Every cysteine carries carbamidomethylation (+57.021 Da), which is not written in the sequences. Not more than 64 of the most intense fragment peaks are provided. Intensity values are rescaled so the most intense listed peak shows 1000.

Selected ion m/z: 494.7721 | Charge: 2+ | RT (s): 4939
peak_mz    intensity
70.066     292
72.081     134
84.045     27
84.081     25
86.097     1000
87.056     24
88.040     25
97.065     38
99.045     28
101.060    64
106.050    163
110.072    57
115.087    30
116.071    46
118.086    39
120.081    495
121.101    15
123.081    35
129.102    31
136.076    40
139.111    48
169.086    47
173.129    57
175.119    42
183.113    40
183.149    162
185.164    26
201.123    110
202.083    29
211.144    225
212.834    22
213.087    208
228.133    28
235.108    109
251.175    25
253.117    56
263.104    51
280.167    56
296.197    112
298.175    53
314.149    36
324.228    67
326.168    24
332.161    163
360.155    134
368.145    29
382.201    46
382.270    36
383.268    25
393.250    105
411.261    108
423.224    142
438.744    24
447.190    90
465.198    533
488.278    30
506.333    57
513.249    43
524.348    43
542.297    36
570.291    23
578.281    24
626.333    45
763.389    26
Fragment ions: {"P immonium": 70.066, "L/I immonium": 86.097, "y(1)-H2O": 88.040, "y(1)": 106.050, "F immonium": 120.081, "a(2)": 173.129, "b(2)-H2O": 183.113, "int(LP-CO)": 183.149, "b(2)": 201.123, "int(LP)": 211.144, "int(PN[Deamidated])": 213.087, "y(2)-H2O": 235.108, "y(2)": 253.117, "int(N[Deamidated]F)": 263.104, "int(SLP-H2O)": 280.167, "b(3)-H2O": 296.197, "int(SLP)": 298.175, "int(LPL)": 324.228, "int(LPN[Deamidated])": 326.168, "int(PN[Deamidated]F)": 360.155, "y(3)": 368.145, "a(4)": 383.268, "b(4)-H2O": 393.250, "b(4)": 411.261, "int(PLPN[Deamidated])": 423.224, "y(4)-H2O": 447.190, "y(4)": 465.198, "b(5)-H2O": 506.333, "b(5)": 524.348, "int(PLPN[Deamidated]F)": 570.291, "y(5)": 578.281}
Leading candidate: ISLPLPN[Deamidated]FS
Estimated confidence: confident, 98%
Modifications: deamidation on N7; Monoisotopic mass: 987.5277 Da; Precursor error: +2.0 ppm; Intensity explained: 77%

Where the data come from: Organism of origin: Homo sapiens. Tandem mass spectra were obtained by HCD.